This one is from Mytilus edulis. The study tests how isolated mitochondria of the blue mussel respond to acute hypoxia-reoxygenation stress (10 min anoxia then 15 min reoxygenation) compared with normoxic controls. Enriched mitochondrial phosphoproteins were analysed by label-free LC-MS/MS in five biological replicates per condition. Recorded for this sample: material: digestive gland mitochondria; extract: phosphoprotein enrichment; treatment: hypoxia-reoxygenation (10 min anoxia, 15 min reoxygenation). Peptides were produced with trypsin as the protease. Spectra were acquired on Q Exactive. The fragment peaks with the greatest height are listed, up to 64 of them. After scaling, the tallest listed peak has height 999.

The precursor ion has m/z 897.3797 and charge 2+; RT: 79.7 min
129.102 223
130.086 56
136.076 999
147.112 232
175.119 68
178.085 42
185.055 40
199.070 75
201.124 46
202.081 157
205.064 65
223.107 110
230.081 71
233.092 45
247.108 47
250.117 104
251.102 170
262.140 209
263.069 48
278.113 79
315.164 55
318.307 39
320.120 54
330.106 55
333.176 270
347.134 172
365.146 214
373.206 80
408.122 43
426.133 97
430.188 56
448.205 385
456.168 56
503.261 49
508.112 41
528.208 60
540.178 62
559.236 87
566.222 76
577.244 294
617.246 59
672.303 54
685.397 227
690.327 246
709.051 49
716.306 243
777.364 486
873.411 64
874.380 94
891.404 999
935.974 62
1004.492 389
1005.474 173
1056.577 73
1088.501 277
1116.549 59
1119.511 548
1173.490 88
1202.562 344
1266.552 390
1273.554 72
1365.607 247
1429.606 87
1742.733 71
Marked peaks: y8 891.404 | immonium Y 136.076 | y10 1119.511 | y7 777.364 | y11 1266.552 | y9 1004.492 | y4 448.205 | y5 577.244 | y3 333.176 | y12-CH4SO 1365.607 | y6 690.327 | y1 147.112 | y1-H2O 129.102 | b3 365.146 | y2 262.140 | b3-H2O 347.134 | b2 251.102 | SN internal 202.081 | a2 223.107 | NY-CO internal 250.117 | YM(+15.99)D internal 426.133 | y8-NH3 874.380 | y12 1429.606 | y5-H2O 559.236 | NY internal 278.113 | NYM(+15.99)D internal 540.178 | b4 528.208 | y1-NH3 130.086 | y4-H2O 430.188 | y3-H2O 315.164 | M(+15.99)D internal 263.069 | SL internal 201.124 | b2-H2O 233.092
Best hit: YSNYM(+15.99)DINSLEDADK
Probability correct: 99%
Other possibilities: none found
Modified residues: oxidation on M5 | Formula: C75H112N18O31S | Theoretical neutral mass: 1792.7462 Da | Error: -0.7 ppm | Bond coverage: 13 of 14 | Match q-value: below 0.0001 | Source protein: Phosphonoacetaldehyde hydrolase (MEDL_19683, A0A8S3R7M8) | Protein positions: 218-232 | Order not shown by the fragments: Y1-S2